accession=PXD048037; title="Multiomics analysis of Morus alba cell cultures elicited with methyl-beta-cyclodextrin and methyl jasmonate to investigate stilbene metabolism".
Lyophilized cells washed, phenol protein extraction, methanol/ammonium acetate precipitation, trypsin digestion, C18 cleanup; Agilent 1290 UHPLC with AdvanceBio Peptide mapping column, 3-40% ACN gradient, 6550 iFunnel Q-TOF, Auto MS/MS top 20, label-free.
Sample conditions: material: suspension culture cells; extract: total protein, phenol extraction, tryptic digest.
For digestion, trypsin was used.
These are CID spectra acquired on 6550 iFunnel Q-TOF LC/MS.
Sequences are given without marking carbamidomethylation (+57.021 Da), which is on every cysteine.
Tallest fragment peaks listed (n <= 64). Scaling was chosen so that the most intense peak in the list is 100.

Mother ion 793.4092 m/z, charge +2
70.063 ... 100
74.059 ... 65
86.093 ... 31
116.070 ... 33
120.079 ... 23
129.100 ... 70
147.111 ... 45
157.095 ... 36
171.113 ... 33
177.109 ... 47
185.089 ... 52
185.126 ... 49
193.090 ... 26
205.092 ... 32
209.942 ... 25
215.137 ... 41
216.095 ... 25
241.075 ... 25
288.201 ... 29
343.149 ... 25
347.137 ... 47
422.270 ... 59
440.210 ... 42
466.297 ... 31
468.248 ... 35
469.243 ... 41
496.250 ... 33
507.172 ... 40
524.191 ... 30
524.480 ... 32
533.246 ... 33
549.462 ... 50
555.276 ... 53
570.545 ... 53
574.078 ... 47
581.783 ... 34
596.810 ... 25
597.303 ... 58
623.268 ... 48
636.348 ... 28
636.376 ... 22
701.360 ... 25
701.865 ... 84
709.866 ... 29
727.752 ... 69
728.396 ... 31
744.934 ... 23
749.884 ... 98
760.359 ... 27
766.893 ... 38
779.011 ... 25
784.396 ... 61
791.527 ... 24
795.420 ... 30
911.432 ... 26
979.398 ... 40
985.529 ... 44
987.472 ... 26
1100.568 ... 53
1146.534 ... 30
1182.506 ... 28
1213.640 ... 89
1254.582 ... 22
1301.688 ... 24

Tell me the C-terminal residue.
K, lysine.

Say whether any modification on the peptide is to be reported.
No, there is none to report.

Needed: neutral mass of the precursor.
Subtract 1.00728 from the m/z and multiply the result by 2: 1584.804 Da.

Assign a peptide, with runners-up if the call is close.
{"SPTSLDFETSVFKK": "99%"}

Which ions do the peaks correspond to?
70.063: imm. P, 74.059: imm. T, 86.093: imm. L/I, 120.079: imm. F, 129.100: y1-H2O, 147.111: y1, 157.095: a2, 185.089: b2, 422.270: y3, 468.248: b5-H2O, 701.360: y12(2+), 749.884: y13(2+), 784.396: prec-H2O(2+), 985.529: y8, 1100.568: y9, 1146.534: b11-H2O, 1213.640: y10

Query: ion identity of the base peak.
The peak at m/z 70.063 is assigned to imm. P, which represents the immonium ion of proline.